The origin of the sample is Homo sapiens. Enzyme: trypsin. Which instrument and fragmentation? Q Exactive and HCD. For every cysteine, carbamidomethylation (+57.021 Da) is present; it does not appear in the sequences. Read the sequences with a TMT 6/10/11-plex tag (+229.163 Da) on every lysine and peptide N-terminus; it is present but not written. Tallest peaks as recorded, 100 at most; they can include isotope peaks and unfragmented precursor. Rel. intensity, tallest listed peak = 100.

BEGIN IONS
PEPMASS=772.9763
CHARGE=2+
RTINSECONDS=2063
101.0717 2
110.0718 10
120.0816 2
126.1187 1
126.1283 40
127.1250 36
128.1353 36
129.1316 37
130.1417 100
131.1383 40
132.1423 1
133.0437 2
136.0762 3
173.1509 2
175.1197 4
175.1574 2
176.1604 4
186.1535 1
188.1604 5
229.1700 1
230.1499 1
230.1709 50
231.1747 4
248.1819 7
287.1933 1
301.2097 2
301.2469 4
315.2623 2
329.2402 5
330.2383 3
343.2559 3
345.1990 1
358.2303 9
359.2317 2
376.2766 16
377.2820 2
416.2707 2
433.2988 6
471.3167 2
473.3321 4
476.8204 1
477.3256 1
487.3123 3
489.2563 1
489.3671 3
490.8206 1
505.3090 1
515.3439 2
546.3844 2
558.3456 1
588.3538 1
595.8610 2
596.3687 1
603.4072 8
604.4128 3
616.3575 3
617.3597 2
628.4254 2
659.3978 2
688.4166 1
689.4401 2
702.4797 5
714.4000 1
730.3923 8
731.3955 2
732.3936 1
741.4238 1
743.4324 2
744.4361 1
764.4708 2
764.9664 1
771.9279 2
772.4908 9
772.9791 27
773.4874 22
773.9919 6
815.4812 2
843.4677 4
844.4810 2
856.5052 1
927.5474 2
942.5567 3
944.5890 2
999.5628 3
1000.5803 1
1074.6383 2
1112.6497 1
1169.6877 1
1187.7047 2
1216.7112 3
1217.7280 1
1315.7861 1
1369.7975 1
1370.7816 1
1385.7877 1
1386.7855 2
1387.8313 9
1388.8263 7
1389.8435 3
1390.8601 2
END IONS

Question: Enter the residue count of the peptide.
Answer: It has 10 residues.

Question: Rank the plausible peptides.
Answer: QLSGQLAELK
Conf.: very high, 98%

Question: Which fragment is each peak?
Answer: Q immonium 101.0717, reporter ion 126.1187, reporter ion 126.1283, reporter ion 127.1250, reporter ion 128.1353, reporter ion 129.1316, reporter ion 130.1417, reporter ion 131.1383, reporter ion isotope 132.1423, whole tag 230.1709, whole tag isotope 231.1747, a1 330.2383, b1 358.2303, b1 isotope 359.2317, y1 376.2766, y1 isotope 377.2820, b2 471.3167, y2 489.3671, b3 558.3456, y4 689.4401, b5 743.4324, b5 isotope 744.4361, p-NH3++ 764.4708, p-NH3++ isotope 764.9664, p++ 772.9791, p++ isotope 773.4874, p++ 2nd isotope 773.9919, b6 856.5052, b7 927.5474, y8 1074.6383, b9 1169.6877, y9 1187.7047
Likely also present: VSAENIVGIGK, 2+, precursor 772.97. Ions: b2 416.2707, y2 433.2988, b3 487.3123, y3 546.3844, y4 603.4072, b5 730.3923, b9 1112.6497, y10 1216.7112